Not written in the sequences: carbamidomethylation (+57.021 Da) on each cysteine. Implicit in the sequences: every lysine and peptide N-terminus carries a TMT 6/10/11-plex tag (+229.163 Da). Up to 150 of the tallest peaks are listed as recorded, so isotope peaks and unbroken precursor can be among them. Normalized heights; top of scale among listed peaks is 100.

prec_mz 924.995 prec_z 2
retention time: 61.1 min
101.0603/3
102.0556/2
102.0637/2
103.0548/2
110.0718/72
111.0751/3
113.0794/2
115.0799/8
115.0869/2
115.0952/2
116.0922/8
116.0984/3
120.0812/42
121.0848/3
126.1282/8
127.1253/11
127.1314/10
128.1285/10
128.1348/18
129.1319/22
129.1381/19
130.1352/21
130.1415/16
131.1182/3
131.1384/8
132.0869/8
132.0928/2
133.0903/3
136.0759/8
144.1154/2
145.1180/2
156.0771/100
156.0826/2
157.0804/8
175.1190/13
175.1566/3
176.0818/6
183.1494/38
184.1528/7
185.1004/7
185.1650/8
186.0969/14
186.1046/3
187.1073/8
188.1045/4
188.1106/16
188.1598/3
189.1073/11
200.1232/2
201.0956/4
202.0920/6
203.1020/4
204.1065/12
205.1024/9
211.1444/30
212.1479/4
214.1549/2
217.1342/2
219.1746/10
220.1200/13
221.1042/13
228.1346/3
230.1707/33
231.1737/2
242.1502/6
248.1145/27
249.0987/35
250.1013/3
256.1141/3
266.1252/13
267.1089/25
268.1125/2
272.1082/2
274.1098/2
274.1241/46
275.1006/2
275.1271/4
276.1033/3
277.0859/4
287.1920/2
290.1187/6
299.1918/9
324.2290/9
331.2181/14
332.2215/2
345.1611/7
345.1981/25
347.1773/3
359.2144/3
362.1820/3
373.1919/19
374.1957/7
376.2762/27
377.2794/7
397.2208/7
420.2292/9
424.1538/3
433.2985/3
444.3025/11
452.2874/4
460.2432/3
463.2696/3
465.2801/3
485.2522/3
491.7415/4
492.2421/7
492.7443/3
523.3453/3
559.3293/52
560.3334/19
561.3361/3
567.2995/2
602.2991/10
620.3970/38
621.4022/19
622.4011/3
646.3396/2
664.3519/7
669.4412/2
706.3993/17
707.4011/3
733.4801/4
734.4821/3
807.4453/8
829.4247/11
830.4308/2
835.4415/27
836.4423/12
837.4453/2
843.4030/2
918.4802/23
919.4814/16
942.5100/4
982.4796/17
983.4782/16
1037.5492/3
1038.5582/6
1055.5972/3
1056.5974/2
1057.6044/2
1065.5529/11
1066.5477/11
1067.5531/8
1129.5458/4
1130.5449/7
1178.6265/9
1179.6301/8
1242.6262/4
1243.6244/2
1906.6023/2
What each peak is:
- y1, 156.0771
- y3, 397.2208
- b1, 331.2181
- b2, 444.3025
- b3, 559.3293
- b4, 706.3993
- b5, 835.4415
- b6, 982.4796
- b7, 1129.5458
- b8, 1242.6262
- y2-18, 266.1252
- y2-17, 267.1089
- b6-64, 918.4802
- b7-64, 1065.5529
- b8-64, 1178.6265
- a5, 807.4453
- internal LPI, 324.2290
- internal FEM[Oxidation], 424.1538
- internal PILQ, 452.2874
- E immonium, 102.0556
- H immonium, 110.0718
- F immonium, 120.0812
- cleaved tag, 230.1707
- reporter, 126.1282
- reporter, 127.1253
- reporter, 127.1314
- reporter, 128.1285
- reporter, 128.1348
- reporter, 129.1319
- reporter, 129.1381
- reporter, 130.1352
- reporter, 130.1415
- reporter, 131.1384
- H immonium 13C, 111.0751
- F immonium 13C, 121.0848
- y1 13C, 157.0804
- cleaved tag 13C, 231.1737
- y2-17 13C, 268.1125
- b1 13C, 332.2215
- b3 13C, 560.3334
- b3 13C2, 561.3361
- b4 13C, 707.4011
- b5 13C, 836.4423
- b5 13C2, 837.4453
- b6-64 13C, 919.4814
- b6 13C, 983.4782
- b7-64 13C, 1066.5477
- b7-64 13C2, 1067.5531
- b8-64 13C, 1179.6301
- b8 13C, 1243.6244
Likeliest peptide: TLDFEM[Oxidation]FLPILQH
Certainty: almost certain
Theoretical neutral mass: 1847.9694 Da
Bonds covered: 10 of 12
From protein: Myosin light chain 4 (Myl4, P09541)
Organism: Mus musculus
Precursor neutral mass: 1847.975 Da
Peptide ends: one end was not made by the enzyme
Stretches of unproven order: P9-I10, L11-Q12

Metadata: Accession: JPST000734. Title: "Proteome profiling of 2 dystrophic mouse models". The material is from Mus musculus. The proteins underwent trypsin digestion. For these measurements the instrument was Q Exactive and fragmentation was done by HCD.